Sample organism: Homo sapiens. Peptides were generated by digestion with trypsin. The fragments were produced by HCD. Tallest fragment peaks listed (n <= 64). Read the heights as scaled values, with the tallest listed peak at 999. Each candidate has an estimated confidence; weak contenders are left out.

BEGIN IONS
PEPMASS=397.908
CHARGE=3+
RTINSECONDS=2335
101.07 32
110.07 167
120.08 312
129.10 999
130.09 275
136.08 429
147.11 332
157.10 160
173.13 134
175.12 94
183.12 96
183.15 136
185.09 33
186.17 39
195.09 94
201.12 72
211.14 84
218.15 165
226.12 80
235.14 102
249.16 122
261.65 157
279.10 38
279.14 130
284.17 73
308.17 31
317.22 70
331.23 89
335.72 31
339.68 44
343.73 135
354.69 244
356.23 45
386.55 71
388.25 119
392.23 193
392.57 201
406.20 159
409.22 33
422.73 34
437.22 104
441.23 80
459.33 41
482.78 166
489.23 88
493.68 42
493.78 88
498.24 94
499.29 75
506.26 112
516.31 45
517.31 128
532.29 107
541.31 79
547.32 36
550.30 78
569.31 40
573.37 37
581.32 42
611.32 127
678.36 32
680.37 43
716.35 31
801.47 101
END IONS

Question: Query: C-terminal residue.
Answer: Lysine, K.

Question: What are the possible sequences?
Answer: KVYDLNKIAK
Conf.: very strong, 99%
Close rivals: none

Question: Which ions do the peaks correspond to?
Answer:
ion	m/z
y1-H2O	129.10
y1-NH3	130.09
imm. Y	136.08
y1	147.11
y2-NH3	201.12
b2-NH3	211.14
y2	218.15
y3	331.23
y6++	343.73
internal-LNK	356.23
parent-NH3+++	392.23
parent-NH3+++ isotope	392.57
b7-NH3++	422.73
y4	459.33
y8++	482.78
b4-NH3	489.23
b4	506.26
y5	573.37
b6-NH3	716.35
y7	801.47

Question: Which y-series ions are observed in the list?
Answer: y1, y2, y3, y4, y5, y6, y7 and y8.

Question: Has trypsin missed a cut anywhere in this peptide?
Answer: Cleavage was missed after K1 and K7, for a total of 2.